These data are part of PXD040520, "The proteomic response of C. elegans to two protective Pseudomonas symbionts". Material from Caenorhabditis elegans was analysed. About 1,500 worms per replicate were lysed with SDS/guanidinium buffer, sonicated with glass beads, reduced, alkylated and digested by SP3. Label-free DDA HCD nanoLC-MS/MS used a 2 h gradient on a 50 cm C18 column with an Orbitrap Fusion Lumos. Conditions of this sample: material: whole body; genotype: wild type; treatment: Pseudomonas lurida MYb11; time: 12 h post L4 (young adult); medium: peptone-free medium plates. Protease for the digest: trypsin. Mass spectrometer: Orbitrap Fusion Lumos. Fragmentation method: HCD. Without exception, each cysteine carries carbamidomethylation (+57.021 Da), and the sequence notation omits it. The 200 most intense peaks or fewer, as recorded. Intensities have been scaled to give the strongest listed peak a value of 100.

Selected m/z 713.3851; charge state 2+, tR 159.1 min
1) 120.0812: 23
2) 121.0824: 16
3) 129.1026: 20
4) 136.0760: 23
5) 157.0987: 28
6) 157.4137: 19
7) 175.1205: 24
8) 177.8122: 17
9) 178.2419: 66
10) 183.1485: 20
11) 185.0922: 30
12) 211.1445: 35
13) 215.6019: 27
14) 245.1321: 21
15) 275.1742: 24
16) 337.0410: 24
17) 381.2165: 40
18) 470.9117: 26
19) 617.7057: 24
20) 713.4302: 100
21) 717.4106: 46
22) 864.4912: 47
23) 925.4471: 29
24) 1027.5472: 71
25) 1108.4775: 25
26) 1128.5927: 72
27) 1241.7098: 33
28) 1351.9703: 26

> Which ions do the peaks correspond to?
1128.5927 (y10); 1027.5472 (y9); 864.4912 (y8); 717.4106 (y7); 381.2165 (b4-18); 211.1445 (int PL); 185.0922 (b2); 925.4471 (b8); 157.0987 (a2); 275.1742 (y3); 136.0760 (imm. Y); 120.0812 (imm. F); 129.1026 (y1-18); 183.1485 (int PL-28)

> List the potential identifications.
1. SPLTYFSELLAGK: 0.99

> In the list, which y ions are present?
y3, y7, y8, y9 and y10.